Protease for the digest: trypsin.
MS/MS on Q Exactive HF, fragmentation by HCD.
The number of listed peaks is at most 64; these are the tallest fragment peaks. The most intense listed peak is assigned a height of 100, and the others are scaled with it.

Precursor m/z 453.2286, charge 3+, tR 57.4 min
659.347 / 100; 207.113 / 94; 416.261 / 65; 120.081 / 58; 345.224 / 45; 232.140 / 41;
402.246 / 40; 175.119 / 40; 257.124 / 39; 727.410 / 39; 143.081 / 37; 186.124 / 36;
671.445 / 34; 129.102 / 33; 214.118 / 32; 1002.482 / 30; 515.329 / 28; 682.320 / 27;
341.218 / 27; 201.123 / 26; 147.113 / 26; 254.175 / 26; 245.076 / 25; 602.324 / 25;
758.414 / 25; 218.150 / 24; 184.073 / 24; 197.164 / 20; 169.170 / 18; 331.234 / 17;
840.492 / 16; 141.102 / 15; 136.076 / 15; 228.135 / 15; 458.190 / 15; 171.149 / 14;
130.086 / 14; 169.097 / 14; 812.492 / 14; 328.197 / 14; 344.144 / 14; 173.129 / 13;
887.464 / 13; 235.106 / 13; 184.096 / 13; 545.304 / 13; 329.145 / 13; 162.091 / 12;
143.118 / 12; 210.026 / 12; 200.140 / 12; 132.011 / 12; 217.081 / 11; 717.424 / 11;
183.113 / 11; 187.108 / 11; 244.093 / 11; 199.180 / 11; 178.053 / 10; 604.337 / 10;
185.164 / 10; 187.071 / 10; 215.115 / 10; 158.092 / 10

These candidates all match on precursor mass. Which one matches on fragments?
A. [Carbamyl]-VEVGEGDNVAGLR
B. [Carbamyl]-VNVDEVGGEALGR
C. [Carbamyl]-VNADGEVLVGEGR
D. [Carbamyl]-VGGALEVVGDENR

B, i.e. [Carbamyl]-VNVDEVGGEALGR.

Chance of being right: 0.90
Assigned peaks:
- b1, 143.08
- y1-NH3, 158.09
- y1, 175.12
- internal VGG, 214.12
- y2-NH3, 215.12
- y2, 232.14
- internal GGE, 244.09
- b2, 257.12
- a3, 328.20
- internal NVD, 329.15
- internal VDE, 344.14
- y3, 345.22
- y4, 416.26
- internal NVDE, 458.19
- y5, 545.30
- y6, 602.32
- y7, 659.35
- y8, 758.41
- y9, 887.46
- y10, 1002.48